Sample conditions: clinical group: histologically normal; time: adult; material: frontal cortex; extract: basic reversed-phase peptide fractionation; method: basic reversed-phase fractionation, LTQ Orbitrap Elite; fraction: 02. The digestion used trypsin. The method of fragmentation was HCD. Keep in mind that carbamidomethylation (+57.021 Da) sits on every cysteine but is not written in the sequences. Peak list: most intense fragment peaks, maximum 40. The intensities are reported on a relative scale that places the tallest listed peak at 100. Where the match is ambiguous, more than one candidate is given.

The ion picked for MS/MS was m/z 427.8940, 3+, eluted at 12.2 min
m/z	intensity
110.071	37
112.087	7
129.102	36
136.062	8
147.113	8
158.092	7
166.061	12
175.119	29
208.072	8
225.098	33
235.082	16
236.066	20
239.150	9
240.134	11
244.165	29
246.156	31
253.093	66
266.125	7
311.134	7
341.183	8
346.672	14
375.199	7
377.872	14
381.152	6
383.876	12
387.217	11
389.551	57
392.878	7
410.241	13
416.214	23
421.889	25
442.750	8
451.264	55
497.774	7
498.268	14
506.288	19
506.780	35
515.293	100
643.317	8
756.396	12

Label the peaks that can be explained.
515.293: y8(2+) | 253.093: b2 | 389.551: y9(3+) | 451.264: y7(2+) | 110.071: immonium H | 506.780: y8-17(2+) | 225.098: a2 | 246.156: y2 | 175.119: y1 | 421.889: prec-18(3+) | 506.288: y8-18(2+) | 235.082: b2-18 | 756.396: y6-17 | 387.217: y6(2+) | 643.317: y5-17 | 442.750: y7-17(2+) | 266.125: HQ internal | 375.199: y3 | 158.092: y1-17 | 112.087: immonium R-17 | 381.152: b3

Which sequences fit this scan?
DHQKLEREAR (confident)